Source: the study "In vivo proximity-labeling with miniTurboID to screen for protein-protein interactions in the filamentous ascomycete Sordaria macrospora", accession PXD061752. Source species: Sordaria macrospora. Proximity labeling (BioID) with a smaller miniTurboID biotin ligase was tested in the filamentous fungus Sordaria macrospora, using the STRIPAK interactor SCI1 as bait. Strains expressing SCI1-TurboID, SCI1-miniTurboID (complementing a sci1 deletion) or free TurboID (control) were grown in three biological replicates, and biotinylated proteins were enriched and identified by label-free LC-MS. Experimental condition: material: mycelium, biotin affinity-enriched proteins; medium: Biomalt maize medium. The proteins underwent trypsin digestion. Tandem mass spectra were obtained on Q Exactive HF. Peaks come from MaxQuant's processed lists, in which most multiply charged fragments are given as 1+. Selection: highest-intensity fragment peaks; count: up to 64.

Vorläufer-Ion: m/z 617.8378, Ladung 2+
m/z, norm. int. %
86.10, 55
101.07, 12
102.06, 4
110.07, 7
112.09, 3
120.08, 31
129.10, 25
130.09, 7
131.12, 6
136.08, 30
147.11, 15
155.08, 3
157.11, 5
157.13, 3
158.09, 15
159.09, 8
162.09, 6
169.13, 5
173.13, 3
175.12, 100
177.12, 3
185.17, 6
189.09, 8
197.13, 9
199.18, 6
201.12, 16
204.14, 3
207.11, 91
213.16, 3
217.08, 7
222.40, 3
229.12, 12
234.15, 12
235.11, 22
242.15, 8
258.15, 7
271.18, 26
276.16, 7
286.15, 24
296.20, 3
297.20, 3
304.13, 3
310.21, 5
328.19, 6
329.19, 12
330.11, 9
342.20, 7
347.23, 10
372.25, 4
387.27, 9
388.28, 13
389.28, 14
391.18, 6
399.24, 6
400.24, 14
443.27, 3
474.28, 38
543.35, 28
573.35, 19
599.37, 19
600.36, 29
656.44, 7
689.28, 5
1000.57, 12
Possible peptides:
1) SFSEQLPVLSK (99%)
PTMs: none
Intensity explained: 38%
Cleavages seen: 6 of 10
Labelled peaks: y1 at 147.11, y2 at 234.15, y3 at 347.23, y5 at 543.35, y6 at 656.44, y9 at 1000.57, b2 at 235.11, y1-H2O at 129.10, y1-NH3 at 130.09, b3-H2O at 304.13, a2 at 207.11, internal-LPV at 310.21, imm L/I at 86.10, imm Q at 101.07, imm E at 102.06, imm F at 120.08